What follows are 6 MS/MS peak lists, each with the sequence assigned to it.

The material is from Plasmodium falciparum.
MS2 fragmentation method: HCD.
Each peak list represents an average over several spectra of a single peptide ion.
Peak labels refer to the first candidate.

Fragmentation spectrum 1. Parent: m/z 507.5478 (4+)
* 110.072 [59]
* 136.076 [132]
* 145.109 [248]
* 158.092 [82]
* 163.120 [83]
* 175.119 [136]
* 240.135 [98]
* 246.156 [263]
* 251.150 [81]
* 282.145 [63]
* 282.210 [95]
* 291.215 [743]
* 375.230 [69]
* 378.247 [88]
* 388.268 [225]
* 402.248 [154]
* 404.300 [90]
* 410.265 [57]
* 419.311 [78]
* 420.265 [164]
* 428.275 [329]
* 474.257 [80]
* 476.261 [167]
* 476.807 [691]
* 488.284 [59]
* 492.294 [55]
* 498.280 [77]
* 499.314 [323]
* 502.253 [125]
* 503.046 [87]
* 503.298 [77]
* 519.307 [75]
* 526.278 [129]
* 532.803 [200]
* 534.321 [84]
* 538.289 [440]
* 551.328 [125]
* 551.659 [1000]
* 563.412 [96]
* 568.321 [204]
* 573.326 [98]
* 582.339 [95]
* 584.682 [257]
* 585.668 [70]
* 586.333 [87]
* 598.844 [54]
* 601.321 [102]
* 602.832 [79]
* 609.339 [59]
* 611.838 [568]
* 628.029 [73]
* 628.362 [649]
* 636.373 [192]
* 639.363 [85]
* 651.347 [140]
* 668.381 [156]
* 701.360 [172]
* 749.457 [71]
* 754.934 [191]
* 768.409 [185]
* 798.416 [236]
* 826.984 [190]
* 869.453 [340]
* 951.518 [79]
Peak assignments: 145.109 intact tag, 282.210 y2^2, 291.215 y1, 420.265 y4^2, 476.807 y5^2, 503.046 parent-H2O^4, 503.298 parent-H2O^4 M+1, 519.307 y9^3, 534.321 y6^2, 538.289 b7^2, 551.659 y10^3, 563.412 y2, 584.682 y11^3, 586.333 internal-PSK(itraq4)E, 598.844 y7^2, 701.360 internal-PSK(itraq4)ED, 826.984 y10^2
Call: (itraq4)-MVPSK(itraq4)EDIFEK(itraq4)K(itraq4)
Reliability: near certain, 99%
Also possible: none

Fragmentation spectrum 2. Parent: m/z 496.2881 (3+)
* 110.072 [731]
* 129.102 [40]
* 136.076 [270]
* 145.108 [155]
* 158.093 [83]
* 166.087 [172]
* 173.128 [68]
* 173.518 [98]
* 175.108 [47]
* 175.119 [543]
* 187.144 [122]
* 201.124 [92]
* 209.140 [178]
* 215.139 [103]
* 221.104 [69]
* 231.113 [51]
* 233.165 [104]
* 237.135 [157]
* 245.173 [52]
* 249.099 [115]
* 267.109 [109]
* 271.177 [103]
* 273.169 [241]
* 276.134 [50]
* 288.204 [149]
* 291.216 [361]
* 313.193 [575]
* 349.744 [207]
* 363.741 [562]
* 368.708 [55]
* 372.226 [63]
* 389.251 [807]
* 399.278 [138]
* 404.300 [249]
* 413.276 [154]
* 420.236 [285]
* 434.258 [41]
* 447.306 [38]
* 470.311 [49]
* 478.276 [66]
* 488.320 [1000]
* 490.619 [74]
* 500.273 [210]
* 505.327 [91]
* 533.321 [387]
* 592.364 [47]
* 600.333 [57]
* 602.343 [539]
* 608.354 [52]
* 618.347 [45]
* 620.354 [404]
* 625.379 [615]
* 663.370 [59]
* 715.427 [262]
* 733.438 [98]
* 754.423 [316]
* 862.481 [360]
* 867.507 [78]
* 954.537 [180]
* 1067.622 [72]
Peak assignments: 110.072 imm(H), 145.108 intact tag, 158.093 y1-NH3, 173.128 internal-LS-CO, 175.119 y1, 187.144 internal-TI-CO, 201.124 internal-LS, 209.140 internal-HV-CO, 215.139 internal-TI, 237.135 internal-HV, 245.173 a1, 249.099 internal-EH-H2O, 267.109 internal-EH, 271.177 y2-NH3, 273.169 b1, 288.204 y2, 313.193 y5^2, 368.708 y6-H2O^2, 372.226 y3-NH3, 389.251 y3, 420.236 b2, 434.258 y7^2, 470.311 y4-H2O, 488.320 y4, 500.273 b7^2, 505.327 a3, 533.321 b3, 592.364 a4, 600.333 b9^2, 602.343 b4-H2O, 608.354 y5-NH3, 620.354 b4, 625.379 y5, 715.427 b5-H2O, 733.438 b5, 754.423 y6, 862.481 b6, 867.507 y7, 954.537 y8, 1067.622 y9
Call: (itraq4)-QFLSLEHVTIR
Reliability: near certain, 99%
Also possible: none

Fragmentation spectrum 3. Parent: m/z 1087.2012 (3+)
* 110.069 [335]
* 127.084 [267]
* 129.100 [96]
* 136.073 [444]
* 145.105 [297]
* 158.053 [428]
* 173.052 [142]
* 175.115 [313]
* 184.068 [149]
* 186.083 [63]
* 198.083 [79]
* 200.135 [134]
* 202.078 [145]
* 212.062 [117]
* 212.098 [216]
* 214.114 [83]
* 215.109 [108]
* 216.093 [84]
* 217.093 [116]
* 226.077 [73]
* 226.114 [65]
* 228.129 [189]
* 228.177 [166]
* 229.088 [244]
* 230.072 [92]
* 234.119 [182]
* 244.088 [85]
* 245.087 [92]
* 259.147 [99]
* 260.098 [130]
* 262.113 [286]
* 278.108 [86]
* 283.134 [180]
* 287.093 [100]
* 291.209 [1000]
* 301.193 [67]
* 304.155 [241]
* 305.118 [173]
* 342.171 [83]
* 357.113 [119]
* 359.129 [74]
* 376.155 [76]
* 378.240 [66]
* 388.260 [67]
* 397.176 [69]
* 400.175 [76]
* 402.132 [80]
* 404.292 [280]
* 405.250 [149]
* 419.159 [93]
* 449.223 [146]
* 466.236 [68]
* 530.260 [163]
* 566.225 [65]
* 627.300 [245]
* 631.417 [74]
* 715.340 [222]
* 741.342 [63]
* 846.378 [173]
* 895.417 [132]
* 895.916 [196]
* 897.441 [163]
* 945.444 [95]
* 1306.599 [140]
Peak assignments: 136.073 imm(Y), 145.105 intact tag, 244.088 internal-GDA, 259.147 b1, 291.209 y1, 342.171 internal-NNI, 404.292 y2, 530.260 b4, 631.417 y4, 715.340 b6, 846.378 b7, 945.444 b8
Call: (itraq4)-NVGDANMVNSNVNYNNISTDNYANILK(itraq4)
Reliability: very likely, 90%
Also possible: none

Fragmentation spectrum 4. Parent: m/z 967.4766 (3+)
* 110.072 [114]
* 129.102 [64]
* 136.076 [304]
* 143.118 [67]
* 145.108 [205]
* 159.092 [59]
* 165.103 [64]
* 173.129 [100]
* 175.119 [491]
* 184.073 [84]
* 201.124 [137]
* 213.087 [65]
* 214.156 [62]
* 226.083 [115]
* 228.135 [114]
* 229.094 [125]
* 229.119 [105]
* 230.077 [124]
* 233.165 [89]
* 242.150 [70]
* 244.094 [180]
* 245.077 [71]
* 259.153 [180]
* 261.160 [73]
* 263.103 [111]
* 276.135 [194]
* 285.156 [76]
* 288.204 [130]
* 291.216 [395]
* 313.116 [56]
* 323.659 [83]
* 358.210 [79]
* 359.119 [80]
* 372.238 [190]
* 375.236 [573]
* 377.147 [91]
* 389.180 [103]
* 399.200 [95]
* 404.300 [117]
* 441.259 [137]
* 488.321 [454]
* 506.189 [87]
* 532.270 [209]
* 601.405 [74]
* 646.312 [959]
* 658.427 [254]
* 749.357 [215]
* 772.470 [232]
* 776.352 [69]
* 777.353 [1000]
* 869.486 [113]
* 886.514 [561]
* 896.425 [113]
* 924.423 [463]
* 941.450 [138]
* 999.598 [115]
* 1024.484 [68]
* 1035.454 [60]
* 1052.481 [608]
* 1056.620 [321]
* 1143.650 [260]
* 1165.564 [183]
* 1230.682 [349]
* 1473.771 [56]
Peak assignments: 145.108 intact tag, 173.129 internal-IS-CO, 175.119 y1, 201.124 internal-IS, 214.156 internal-QI-CO, 226.083 internal-NE-H2O, 228.135 internal-IN, 229.094 internal-NN, 230.077 internal-DN, 233.165 internal-IF-CO, 242.150 internal-QI, 244.094 internal-NE, 259.153 b1, 261.160 internal-IF, 263.103 internal-FD, 276.135 internal-FQ, 285.156 internal-GIN, 288.204 y2, 358.210 y3-NH3, 359.119 internal-DNE, 372.238 b2, 375.236 y3, 377.147 internal-FDN, 399.200 internal-GINN, 488.321 y4, 506.189 internal-FDNE, 532.270 b3, 601.405 y5, 646.312 b4, 658.427 y6, 749.357 a5, 772.470 y7, 777.353 b5, 869.486 y8-NH3, 886.514 y8, 896.425 a6, 924.423 b6, 999.598 y9, 1024.484 a7, 1035.454 b7-NH3, 1052.481 b7, 1056.620 y10, 1143.650 y11, 1165.564 b8, 1230.682 y12, 1473.771 y14
Call: (itraq4)-NLC(cam)NMFQIFDNESSGINNGIISLR
Reliability: near certain, 99%
Also possible: none

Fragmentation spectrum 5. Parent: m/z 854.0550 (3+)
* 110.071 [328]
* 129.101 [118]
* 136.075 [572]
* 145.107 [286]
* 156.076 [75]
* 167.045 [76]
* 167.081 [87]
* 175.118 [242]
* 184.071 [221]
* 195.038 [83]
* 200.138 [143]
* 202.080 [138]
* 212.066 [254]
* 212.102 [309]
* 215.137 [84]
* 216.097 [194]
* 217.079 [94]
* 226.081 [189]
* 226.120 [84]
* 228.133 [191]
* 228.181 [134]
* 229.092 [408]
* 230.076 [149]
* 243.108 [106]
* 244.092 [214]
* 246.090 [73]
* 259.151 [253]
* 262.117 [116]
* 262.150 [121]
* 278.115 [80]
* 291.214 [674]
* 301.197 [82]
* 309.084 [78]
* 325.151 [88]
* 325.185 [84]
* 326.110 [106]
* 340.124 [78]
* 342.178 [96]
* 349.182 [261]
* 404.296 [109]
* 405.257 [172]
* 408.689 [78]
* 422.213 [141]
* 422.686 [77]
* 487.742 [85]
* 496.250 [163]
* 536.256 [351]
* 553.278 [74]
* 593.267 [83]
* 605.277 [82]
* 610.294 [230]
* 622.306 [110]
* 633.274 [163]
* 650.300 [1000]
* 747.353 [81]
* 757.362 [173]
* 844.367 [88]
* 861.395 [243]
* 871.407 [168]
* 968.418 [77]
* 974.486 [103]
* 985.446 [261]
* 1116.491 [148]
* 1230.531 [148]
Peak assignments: 136.075 imm(Y), 145.107 intact tag, 175.118 y1, 200.138 internal-NL-CO, 212.102 internal-NP, 228.133 internal-NL, 229.092 internal-NN, 243.108 internal-NQ, 246.090 internal-NM, 259.151 b1, 262.117 internal-NF, 262.150 y2, 278.115 internal-YN, 325.185 internal-PNL, 342.178 internal-NLN, 349.182 y3, 422.213 b2, 496.250 y4, 536.256 b3, 553.278 internal-PNLNN, 593.267 y5-NH3, 610.294 y5, 622.306 a4, 633.274 b4-NH3, 650.300 b4, 747.353 b5, 757.362 y6, 844.367 b6-NH3, 861.395 b6, 871.407 y7, 968.418 y8-NH3, 974.486 b7, 985.446 y8, 1116.491 y9, 1230.531 y10
Call: (itraq4)-NYNNPNLNNQNMNNFNFSSR
Reliability: near certain, 99%
Also possible: none

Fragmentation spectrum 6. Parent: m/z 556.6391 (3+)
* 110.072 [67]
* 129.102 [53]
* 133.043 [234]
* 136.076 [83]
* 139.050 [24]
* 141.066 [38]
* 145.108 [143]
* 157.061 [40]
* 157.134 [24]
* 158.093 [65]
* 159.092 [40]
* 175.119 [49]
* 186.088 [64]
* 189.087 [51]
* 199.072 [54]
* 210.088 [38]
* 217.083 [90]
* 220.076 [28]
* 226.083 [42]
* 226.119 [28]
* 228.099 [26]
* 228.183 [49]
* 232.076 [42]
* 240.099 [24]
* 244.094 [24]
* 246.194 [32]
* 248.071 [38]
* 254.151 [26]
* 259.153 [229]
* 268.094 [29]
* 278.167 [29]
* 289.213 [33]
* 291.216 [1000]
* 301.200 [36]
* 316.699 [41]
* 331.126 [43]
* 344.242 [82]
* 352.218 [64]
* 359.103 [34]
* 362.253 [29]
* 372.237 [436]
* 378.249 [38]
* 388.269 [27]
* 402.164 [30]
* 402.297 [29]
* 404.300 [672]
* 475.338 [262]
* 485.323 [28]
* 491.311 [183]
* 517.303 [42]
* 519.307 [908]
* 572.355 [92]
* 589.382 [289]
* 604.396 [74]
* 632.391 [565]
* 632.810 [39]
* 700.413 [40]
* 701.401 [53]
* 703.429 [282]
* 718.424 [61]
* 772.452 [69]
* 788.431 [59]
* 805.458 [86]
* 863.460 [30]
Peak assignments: 133.043 imm(C(cam)), 145.108 intact tag, 158.093 internal-NA-CO, 186.088 internal-NA, 189.087 internal-SE-CO, 199.072 internal-SE-H2O, 217.083 internal-SE, 220.076 internal-C(cam)S-CO, 226.083 internal-EN-H2O, 232.076 internal-AC(cam), 244.094 internal-EN, 248.071 internal-C(cam)S, 259.153 b1, 291.216 y1, 331.126 internal-SEN, 344.242 a2, 372.237 b2, 402.164 internal-SENA, 404.300 y2, 475.338 y3, 491.311 a3, 519.307 b3, 572.355 y4-NH3, 589.382 y4, 604.396 a4, 632.391 b4, 700.413 y5-H2O, 701.401 y5-NH3, 703.429 b5, 718.424 y5, 788.431 y6-NH3, 805.458 y6, 863.460 b6
Call: (itraq4)-NIFIAC(cam)SENALK(itraq4)
Reliability: near certain, 99%
Also possible: none